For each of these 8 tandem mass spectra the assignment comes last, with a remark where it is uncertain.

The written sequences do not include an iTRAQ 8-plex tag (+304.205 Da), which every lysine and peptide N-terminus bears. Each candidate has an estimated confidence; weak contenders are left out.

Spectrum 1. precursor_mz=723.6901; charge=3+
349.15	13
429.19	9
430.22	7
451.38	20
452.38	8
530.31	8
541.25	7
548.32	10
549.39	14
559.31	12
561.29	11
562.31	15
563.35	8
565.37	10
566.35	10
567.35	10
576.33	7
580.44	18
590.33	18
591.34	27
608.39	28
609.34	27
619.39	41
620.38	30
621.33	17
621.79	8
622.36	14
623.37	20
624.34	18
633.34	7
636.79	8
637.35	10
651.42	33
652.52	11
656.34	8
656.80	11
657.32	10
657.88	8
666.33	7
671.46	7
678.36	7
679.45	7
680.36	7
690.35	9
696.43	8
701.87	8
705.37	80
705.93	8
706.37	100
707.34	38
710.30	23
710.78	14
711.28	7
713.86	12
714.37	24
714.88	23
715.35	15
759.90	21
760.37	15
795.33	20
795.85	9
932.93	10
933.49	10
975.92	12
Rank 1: FNADEFEDM(ox)VAEK
Certainty: 99%
Lower-ranked matches: n/a
Explained intensity: 23%
Precursor neutral mass: 2168.048 Da
Order taken from the database: F1-N2, D4-D8
Assigned peaks: 451.38 [y1] | 580.44 [y2] | 651.42 [y3] | 566.35 [b2] | 637.35 [b3] | 636.79 [b8++] | 710.30 [b9++] | 759.90 [b10++] | 795.33 [b11++] | 633.34 [y3-H2O] | 548.32 [b2-H2O] | 549.39 [b2-NH3] | 619.39 [b3-H2O] | 652.52 [y3 13C]

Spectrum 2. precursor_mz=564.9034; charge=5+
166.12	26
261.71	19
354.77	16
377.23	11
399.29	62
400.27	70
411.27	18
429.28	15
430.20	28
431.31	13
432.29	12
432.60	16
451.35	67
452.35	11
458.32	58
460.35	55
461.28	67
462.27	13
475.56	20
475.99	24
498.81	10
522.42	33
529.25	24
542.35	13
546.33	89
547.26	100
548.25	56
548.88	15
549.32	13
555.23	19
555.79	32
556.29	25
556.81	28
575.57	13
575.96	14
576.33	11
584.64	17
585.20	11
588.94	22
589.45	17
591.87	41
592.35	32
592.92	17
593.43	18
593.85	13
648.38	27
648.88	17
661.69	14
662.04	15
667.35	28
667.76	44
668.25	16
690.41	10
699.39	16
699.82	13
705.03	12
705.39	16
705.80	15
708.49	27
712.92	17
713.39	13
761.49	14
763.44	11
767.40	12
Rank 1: LGEHNIDVLEGNEQFIN(deam)AAK
Certainty: 95%
Lower-ranked matches: n/a
Explained intensity: 14%
Source protein: Trypsin (P00761)
Organism: Sus scrofa
Precursor neutral mass: 2819.481 Da
Order taken from the database: L1-D7, G11-I16, N17-A18
Assigned peaks: 451.35 [y1] | 522.42 [y2] | 708.49 [y4] | 763.44 [y11++] | 542.35 [b7++] | 591.87 [b8++] | 712.92 [b10++] | 452.35 [y1 13C]

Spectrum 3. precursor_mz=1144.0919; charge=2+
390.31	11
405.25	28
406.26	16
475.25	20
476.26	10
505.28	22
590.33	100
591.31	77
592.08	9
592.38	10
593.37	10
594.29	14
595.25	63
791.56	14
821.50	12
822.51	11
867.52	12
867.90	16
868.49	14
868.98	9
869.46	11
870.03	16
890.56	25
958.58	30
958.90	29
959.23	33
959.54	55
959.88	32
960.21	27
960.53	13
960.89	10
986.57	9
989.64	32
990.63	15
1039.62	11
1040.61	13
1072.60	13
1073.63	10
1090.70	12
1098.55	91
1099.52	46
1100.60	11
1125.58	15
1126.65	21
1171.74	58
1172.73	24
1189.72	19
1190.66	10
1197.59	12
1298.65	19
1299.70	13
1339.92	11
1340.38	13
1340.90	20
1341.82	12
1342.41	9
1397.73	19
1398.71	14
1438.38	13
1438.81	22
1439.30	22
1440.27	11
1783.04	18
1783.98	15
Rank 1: TVTNAVVTVPAYFN(deam)DSQR
Certainty: 85%
Lower-ranked matches: TVTNAVVTVPAYFNDSQ(deam)R (10%)
Localization is not certain.
Explained intensity: 45%
Source protein: Heat shock cognate 71 kDa protein (Hspa8, P63017)
Organism: Mus musculus
Precursor neutral mass: 2286.169 Da
Order taken from the database: V2-A5, P10-N14, S16-R18
Assigned peaks (first sequence): 390.31 [y3] | 1098.55 [y9] | 1197.59 [y10] | 1298.65 [y11] | 1397.73 [y12] | 406.26 [b1] | 791.56 [b5] | 890.56 [b6] | 989.64 [b7] | 1090.70 [b8] | 1189.72 [b9] | 1783.04 [b14] | 590.33 [y10-H2O++] | 1072.60 [b8-H2O] | 1171.74 [b9-H2O] | 1339.92 [b11-H2O] | 1340.90 [b11-NH3] | 505.28 [y4 or b2] | 990.63 [b7 13C] | 1099.52 [y9 13C] | 1190.66 [b9 13C] | 1299.70 [y11 13C] | 1341.82 [b11-NH3 13C] | 1398.71 [y12 13C] | 1783.98 [b14 13C]

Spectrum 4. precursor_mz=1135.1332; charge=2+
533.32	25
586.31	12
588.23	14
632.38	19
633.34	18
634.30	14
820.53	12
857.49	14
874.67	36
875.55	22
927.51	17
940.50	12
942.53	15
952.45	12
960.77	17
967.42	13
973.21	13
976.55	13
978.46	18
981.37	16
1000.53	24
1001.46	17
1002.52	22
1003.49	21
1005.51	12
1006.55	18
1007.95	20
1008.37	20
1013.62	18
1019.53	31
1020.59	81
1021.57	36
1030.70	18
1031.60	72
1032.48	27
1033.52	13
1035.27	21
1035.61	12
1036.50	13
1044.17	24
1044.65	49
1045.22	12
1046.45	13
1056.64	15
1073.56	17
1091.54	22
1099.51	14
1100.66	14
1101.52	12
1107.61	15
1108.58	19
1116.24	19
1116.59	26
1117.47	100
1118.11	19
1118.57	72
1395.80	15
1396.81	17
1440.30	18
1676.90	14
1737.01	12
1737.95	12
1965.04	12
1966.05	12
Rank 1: IDVLEGNEQFINAAK
Certainty: 65%
Lower-ranked matches: n/a
Precursor neutral mass: 2268.252 Da
Assigned peaks: 820.53 [y5] | 967.42 [y6] | 1395.80 [y10] | 1737.01 [y13] | 533.32 [b2] | 632.38 [b3] | 874.67 [b5] | 1676.90 [b12] | 875.55 [b5 13C] | 1396.81 [y10 13C] | 1737.95 [y13 13C]

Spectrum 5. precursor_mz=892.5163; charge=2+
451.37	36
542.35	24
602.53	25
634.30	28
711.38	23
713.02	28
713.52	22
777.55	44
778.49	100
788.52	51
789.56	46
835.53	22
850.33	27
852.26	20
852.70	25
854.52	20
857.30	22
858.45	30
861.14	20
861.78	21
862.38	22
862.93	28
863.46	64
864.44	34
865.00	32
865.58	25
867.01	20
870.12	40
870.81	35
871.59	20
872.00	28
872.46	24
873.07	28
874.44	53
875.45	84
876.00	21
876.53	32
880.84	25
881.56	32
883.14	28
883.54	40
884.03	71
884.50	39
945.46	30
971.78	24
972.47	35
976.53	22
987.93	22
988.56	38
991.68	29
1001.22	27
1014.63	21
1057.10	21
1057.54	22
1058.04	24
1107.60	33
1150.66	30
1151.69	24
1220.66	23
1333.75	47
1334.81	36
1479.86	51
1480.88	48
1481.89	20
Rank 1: TLN(deam)NDIMLIK
Certainty: 40%
Lower-ranked matches: TLDNDIMLIK (10%)
Different peptides fit this precursor.
Precursor neutral mass: 1783.018 Da
Assigned peaks (first sequence): 451.37 [y1] | 1150.66 [y7] | 634.30 [b3] | 863.46 [b5] | 976.53 [b6] | 1107.60 [b7] | 1220.66 [b8] | 1333.75 [b9] | 883.54 [precursor-H2O++] | 864.44 [b5 13C] | 1151.69 [y7 13C] | 1334.81 [b9 13C]

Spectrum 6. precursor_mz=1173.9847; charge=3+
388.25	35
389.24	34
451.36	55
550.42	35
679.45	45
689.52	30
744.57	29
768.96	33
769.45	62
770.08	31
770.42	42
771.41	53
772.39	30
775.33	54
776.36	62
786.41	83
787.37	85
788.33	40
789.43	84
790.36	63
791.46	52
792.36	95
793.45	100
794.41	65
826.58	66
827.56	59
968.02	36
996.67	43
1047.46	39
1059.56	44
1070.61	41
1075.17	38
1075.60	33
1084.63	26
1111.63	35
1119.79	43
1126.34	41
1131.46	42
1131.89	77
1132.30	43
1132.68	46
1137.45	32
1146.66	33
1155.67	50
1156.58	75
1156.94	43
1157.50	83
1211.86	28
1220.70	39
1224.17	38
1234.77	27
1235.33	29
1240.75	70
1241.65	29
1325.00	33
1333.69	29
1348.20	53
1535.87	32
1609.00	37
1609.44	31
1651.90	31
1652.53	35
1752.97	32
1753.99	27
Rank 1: NVLIFDLGGGTFDVSILTIEDGIFEVK
Certainty: 90%
Lower-ranked matches: n/a
Explained intensity: 20%
Precursor neutral mass: 3518.932 Da
Order taken from the database: N1-I4, F5-L7, G8-V14, S15-I19, G22-I23
Assigned peaks: 451.36 [y1] | 550.42 [y2] | 679.45 [y3] | 826.58 [y4] | 996.67 [y6] | 1111.63 [y7] | 1240.75 [y8] | 744.57 [b4] | 1119.79 [b7] | 1752.97 [b14] | 1348.20 [b23++] | 1075.17 [b18-H2O++] | 1241.65 [y8 13C] | 1753.99 [b14 13C]

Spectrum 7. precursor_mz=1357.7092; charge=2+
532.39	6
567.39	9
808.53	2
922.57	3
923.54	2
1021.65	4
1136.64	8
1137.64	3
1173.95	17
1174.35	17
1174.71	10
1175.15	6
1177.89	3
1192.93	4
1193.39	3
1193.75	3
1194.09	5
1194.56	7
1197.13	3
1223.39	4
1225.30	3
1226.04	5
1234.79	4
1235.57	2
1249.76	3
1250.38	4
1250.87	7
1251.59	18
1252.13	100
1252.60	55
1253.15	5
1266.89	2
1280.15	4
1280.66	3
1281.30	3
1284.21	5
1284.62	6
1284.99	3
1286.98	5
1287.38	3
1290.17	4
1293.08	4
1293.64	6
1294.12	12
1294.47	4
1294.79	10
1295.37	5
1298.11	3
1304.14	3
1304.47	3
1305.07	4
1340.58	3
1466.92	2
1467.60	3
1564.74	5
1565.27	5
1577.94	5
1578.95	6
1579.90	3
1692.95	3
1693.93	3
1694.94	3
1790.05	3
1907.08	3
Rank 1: FDGALNVDLTEFQTNLVPYPR as its M+1 isotope
Certainty: 55%
Lower-ranked matches: FDGALNVDLTEFQTN(deam)LVPYPR (10%); FDGALNVDLTEFQ(deam)TNLVPYPR (10%)
Precursor neutral mass: 2713.404 Da (M+1 peak)
Assigned peaks (first sequence): 532.39 [y4] | 1234.79 [y10] | 1577.94 [y13] | 1692.95 [y14] | 567.39 [b2] | 808.53 [b5] | 922.57 [b6] | 1021.65 [b7] | 1136.64 [b8] | 1249.76 [b9] | 1137.64 [b8 13C] | 1693.93 [y14 13C]

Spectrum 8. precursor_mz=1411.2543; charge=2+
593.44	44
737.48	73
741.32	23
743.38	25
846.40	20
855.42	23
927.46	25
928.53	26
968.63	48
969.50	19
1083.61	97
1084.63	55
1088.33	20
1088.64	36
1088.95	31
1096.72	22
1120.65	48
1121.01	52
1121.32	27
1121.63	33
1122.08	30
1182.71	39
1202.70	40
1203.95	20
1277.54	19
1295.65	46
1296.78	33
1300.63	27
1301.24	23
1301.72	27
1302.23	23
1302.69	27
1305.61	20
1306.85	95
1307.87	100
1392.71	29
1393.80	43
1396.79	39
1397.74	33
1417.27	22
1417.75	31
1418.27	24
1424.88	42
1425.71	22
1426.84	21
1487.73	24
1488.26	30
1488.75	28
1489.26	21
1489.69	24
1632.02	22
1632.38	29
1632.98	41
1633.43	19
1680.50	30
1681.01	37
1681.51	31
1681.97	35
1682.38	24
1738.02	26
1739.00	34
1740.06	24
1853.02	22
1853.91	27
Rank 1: LGEHNIN(deam)VLEGNEQFVNSAK
Certainty: 65%
Lower-ranked matches: LGEHNIDVLEGGEQFIDAEK (25%)
Different peptides fit this precursor.
Precursor neutral mass: 2820.494 Da
Assigned peaks (first sequence): 1739.00 [y13] | 1202.70 [y19++] | 855.42 [b5] | 968.63 [b6] | 1083.61 [b7] | 1182.71 [b8] | 1295.65 [b9] | 1424.88 [b10] | 1853.02 [b14] | 927.46 [y14++ or b14++] | 1084.63 [b7 13C] | 1296.78 [b9 13C] | 1425.71 [b10 13C] | 1740.06 [y13 13C] | 1853.91 [b14 13C]

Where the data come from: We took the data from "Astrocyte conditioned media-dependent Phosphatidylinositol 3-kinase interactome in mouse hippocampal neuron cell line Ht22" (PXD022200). Origin (species): Mus musculus. The study asks which proteins bind neuronal PI3K in response to astrocyte-secreted signals. Conditions of this sample: strain: Ht22; material: cells; extract: PI3K p85 immunoprecipitate; mixed channels: astrocyte conditioned media x3, cell-free media x3, blocking-peptide negative control. Cleavage enzyme: trypsin. Note that the data were acquired on Orbitrap Fusion with CID fragmentation. The fragment scans are low resolution (about ±0.5 m/z).